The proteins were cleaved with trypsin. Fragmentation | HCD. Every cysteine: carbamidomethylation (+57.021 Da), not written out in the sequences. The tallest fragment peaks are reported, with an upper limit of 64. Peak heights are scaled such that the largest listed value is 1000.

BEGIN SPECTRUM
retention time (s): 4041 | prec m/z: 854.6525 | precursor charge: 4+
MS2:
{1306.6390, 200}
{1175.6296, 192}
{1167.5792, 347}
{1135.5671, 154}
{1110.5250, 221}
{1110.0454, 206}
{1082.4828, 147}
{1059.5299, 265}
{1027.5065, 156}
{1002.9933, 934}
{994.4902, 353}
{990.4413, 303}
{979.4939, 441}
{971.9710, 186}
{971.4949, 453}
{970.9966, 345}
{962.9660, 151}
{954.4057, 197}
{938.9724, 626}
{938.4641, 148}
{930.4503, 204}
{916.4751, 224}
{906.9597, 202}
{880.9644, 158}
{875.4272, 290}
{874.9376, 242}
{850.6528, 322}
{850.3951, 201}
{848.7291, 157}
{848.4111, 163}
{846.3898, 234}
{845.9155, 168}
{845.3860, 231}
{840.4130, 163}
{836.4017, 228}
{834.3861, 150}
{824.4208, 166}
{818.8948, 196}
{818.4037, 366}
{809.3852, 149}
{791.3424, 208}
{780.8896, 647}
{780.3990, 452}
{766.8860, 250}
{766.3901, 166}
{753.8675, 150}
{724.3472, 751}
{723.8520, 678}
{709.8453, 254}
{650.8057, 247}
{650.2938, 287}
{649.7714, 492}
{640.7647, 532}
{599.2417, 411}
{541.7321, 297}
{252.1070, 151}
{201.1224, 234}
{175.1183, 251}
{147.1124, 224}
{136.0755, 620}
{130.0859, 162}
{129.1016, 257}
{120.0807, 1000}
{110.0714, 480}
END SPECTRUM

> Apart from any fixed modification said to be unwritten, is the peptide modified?
Yes. Modification list: oxidation on M26.

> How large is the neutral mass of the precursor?
3414.581 Da; that is (m/z − 1.00728) times 4.

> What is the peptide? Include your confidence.
1) HNHDLSSYQDTIQQLENELRGTKWEM[+15.9949]AR, 0.99

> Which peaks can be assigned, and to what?
175.1183 → y1
836.4017 → y6
994.4902 → y8
753.8675 → y12^2
818.4037 → y13^2
874.9376 → y14^2
938.9724 → y15^2
1002.9933 → y16^2
1059.5299 → y17^2
1110.0454 → y18^2
1167.5792 → y19^2
971.4949 → y24^3
252.1070 → b2
791.3424 → b7
954.4057 → b8
1082.4828 → b9
541.7321 → b9^2
599.2417 → b10^2
649.7714 → b11^2
834.3861 → b14^2
809.3852 → y13-18^2
930.4503 → y15-17^2
970.9966 → y16-64^2
640.7647 → b11-18^2
850.3951 → precursor-17^4
201.1224 → internal LS
110.0714 → H immonium
136.0755 → Y immonium
850.6528 → precursor-17^4 iso1

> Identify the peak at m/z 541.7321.
At m/z 541.7321: b9^2, corresponding to the first 9 residues (HNHDLSSYQ), charge 2+.

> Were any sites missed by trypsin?
2, after R20 and K23.

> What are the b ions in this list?
b2, b7, b8, b9, b10, b11 and b14.